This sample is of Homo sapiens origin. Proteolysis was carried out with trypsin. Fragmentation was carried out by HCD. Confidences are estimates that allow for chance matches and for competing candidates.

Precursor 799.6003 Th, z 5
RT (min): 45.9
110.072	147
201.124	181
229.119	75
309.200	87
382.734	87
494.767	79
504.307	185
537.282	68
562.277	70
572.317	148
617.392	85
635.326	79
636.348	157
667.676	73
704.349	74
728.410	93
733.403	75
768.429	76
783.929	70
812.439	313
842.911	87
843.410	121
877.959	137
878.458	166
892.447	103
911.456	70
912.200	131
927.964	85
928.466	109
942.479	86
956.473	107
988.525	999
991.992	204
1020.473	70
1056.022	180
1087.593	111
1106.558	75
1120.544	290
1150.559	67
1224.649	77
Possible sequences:
#1 IRPHIFFDDQMFHVAGAQEMGTVAAHVPYGVAQTPR (secure)
Monoisotopic mass: 3992.9567 Da | Intensity explained: 84% | Organism: Homo sapiens | Observed mass: 3992.965 Da | Order taken from the database: I1-H4, F7-Q10, M11-H13, V23-A25, P28-Y29, G30-V31, A32-R36
Fragment matches:
  572.317 y5
  728.410 y7
  988.525 y9
  494.767 y9++
  1087.593 y10
  1224.649 y11
  733.403 y14++
  783.929 y15++
  812.439 y16++
  877.959 y17++
  942.479 y18++
  504.307 b4
  617.392 b5
  309.200 b5++
  382.734 b6++
  635.326 b10++
  842.911 b13++
  562.277 b13+++
  892.447 b14++
  927.964 b15++
  956.473 b16++
  991.992 b17++
  1056.022 b18++
  704.349 b18+++
  1120.544 b19++
  201.124 int TV
  110.072 imm. H
  843.410 b13++ isotope
  878.458 y17++ isotope
  928.466 b15++ isotope